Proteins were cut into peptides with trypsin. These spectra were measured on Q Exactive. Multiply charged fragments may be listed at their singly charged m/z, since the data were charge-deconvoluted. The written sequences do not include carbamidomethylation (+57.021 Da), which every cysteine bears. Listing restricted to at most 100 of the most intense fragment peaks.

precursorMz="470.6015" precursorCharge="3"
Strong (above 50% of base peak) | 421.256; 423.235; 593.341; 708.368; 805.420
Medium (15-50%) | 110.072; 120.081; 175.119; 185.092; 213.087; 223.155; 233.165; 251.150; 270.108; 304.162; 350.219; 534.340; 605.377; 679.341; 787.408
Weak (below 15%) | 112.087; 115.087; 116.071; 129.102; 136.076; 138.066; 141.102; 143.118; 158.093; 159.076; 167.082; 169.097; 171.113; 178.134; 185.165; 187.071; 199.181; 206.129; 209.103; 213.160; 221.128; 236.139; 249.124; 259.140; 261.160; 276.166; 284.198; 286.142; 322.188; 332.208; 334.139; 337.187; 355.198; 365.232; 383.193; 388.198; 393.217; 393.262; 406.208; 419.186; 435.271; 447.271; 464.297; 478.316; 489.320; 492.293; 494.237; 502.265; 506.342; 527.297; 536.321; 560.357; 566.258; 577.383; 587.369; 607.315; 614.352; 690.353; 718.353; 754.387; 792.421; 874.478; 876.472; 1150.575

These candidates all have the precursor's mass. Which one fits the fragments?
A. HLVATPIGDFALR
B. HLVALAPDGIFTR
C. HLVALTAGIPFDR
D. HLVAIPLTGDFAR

B, peptide HLVALAPDGIFTR. Matched b and y ions: 4 for A, 13 for B, 6 for C and 7 for D.

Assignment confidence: high, 99%
Labelled peaks:
y1: 175.119
y2: 276.166
y3: 423.235
y4: 536.321
y5: 593.341
y6: 708.368
y7: 805.420
b2: 251.150
b3: 350.219
b4: 421.256
b5: 534.340
b6: 605.377
b9: 874.478
y1-NH3: 158.093
y2-NH3: 259.140
y3-NH3: 406.208
y6-H2O: 690.353
y7-H2O: 787.408
b3-H2O: 332.208
b6-H2O: 587.369
a2: 223.155
a4: 393.262
a5: 506.342
a6: 577.383
internal AP-CO: 141.102
internal VA-CO: 143.118
internal AP: 169.097
internal VA: 171.113
internal PD-CO: 185.092
internal LV-CO: 185.165
internal PD: 213.087
internal LV: 213.160
internal FT-CO: 221.128
internal IF-CO: 233.165
internal FT: 249.124
internal IF: 261.160
internal PDG: 270.108
internal LVA: 284.198
internal DGI: 286.142
internal PDGI: 383.193
immonium H: 110.072
immonium R-NH3: 112.087
immonium F: 120.081